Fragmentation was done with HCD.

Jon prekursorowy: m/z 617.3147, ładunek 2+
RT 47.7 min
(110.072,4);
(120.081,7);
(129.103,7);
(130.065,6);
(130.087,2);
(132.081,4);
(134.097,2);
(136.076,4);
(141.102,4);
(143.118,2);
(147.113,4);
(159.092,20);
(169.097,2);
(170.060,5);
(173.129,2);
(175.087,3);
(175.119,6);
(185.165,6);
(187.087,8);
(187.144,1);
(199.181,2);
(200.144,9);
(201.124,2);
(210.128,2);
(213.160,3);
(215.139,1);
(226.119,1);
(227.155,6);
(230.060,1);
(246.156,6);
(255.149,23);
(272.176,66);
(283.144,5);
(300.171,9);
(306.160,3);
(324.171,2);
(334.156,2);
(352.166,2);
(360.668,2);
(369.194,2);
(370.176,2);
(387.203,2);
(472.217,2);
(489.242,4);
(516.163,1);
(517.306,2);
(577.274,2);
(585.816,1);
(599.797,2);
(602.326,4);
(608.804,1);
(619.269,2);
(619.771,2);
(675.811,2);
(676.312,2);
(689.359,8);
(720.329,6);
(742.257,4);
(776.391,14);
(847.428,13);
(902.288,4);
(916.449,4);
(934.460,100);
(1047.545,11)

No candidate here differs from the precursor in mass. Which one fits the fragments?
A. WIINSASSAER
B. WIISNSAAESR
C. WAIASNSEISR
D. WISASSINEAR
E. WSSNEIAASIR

WISASSINEAR, listed as D.

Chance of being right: 0.99
Ion assignments:
m/z 159.092: immonium W
m/z 173.129: IS-CO internal
m/z 175.119: y1
m/z 201.124: IS internal
m/z 246.156: y2
m/z 272.176: a2
m/z 300.171: b2
m/z 369.194: b3-H2O
m/z 387.203: b3
m/z 472.217: y4-NH3
m/z 489.242: y4
m/z 602.326: y5
m/z 608.804: p-NH3++
m/z 689.359: y6
m/z 776.391: y7
m/z 847.428: y8
m/z 916.449: y9-H2O
m/z 934.460: y9
m/z 1047.545: y10